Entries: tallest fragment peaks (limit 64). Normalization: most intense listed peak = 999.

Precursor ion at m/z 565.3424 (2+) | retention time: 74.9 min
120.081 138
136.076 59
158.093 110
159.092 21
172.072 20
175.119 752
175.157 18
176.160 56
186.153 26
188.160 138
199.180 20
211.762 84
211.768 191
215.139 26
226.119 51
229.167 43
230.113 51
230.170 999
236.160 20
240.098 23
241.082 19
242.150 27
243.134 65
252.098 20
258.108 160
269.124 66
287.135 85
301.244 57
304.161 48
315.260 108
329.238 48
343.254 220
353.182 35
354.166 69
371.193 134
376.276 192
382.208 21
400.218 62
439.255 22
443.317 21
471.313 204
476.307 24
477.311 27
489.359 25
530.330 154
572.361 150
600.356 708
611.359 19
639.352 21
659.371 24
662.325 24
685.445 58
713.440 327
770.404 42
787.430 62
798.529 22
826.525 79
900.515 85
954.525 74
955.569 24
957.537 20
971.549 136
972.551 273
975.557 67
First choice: [+229.1629]-LQELLER [toss-up]; [+229.1629]-LQEILER [toss-up]
Observed mass: 1128.670 Da
Peak assignments under the best match:
m/z 158.09: y1-NH3
m/z 175.12: y1
m/z 215.14: int EL-CO
m/z 230.11: int QE-CO
m/z 230.17: intact tag
m/z 240.10: int QE-H2O
m/z 243.13: int EL
m/z 258.11: int QE
m/z 287.14: y2-NH3
m/z 304.16: y2
m/z 315.26: a1
m/z 343.25: b1
m/z 353.18: int QEL-H2O
m/z 371.19: int QEL
m/z 400.22: y3-NH3
m/z 443.32: a2
m/z 471.31: b2
m/z 530.33: y4
m/z 572.36: a3
m/z 600.36: b3
m/z 659.37: y5
m/z 685.45: a4
m/z 713.44: b4
m/z 770.40: y6-NH3
m/z 787.43: y6
m/z 798.53: a5
m/z 826.53: b5
m/z 955.57: b6

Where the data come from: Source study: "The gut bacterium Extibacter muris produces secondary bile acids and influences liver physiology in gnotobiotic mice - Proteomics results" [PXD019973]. Sampled organism(s): Mus musculus. Recorded for this sample: material: liver. For digestion, trypsin was used. Analysis was carried out on Q Exactive HF.